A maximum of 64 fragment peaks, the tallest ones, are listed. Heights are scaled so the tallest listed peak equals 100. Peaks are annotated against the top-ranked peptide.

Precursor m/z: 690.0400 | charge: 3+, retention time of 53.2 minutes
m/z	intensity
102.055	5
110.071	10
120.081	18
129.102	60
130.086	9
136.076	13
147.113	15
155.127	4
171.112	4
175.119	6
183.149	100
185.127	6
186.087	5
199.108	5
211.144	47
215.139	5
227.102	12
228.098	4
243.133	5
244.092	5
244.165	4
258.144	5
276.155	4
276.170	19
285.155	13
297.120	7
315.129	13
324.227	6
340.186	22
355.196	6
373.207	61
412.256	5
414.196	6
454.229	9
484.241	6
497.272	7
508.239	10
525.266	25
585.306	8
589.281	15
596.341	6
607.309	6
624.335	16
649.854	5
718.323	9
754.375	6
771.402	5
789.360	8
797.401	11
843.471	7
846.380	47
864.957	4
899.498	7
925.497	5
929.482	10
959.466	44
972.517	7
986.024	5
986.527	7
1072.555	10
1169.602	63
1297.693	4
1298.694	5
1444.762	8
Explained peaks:
* 147.113 = y1 +K
* 276.155 = y2 +E
* 373.207 = y3 +P
* 589.281 = y5 +SE
* 718.323 = y6 +E
* 789.360 = y7 +A
* 846.380 = y8 +G
* 959.466 = y9 +L
* 1072.555 = y10 +I
* 1169.602 = y11 +P
* 585.306 = y11 2+
* 1297.693 = y12 +K
* 1444.762 = y13 +F
* 864.957 = y16 2+ +NAV
* 929.482 = y17 2+ +E
* 986.024 = y18 2+ +L
* 211.144 = b2 +PL
* 340.186 = b3 +E
* 454.229 = b4 +N
* 525.266 = b5 +A
* 624.335 = b6 +V
* 771.402 = b7 +F
* 899.498 = b8 +K
* 129.102 = y1-H2O
* 130.086 = y1-NH3
* 258.144 = y2-H2O
* 355.196 = y3-H2O
* 484.241 = y4-H2O
* 508.239 = b5-NH3
* 607.309 = b6-NH3
* 754.375 = b7-NH3
* 183.149 = a2
* 497.272 = a5
* 596.341 = a6
* 171.112 = internal AV
* 186.087 = internal NA
* 199.108 = internal EP-CO
* 215.139 = internal LE-CO
* 227.102 = internal EP
* 243.133 = internal LE
* 244.092 = internal EN
* 276.170 = internal FK
* 285.155 = internal NAV
* 297.120 = internal ENA-H2O
* 315.129 = internal ENA
* 324.227 = internal PIL
* 414.196 = internal ENAV
* 102.055 = imm E
* 120.081 = imm F
* 986.527 = y18 2+ iso1
* 1298.694 = y12 iso1
Top candidate: PLENAVFKPILGAESEPEK
Assignment confidence: good, 90%
Modified residues: none; Elemental formula: C94H150N22O30; Monoisotopic mass: 2067.0888 Da; Error: +4.5 ppm; Matched intensity: 90%; Bonds covered: 17 of 18; Protein's organism: Homo sapiens; Precursor neutral mass: 2067.098 Da; Residues the ladder does not order: S15-E16

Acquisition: The sample was sourced from Homo sapiens. Experimental condition: strain: HEK293; material: cells; extract: total proteome; method: SILAC labelling; fraction: 07. Cleaved with trypsin. Peptides were fragmented with HCD.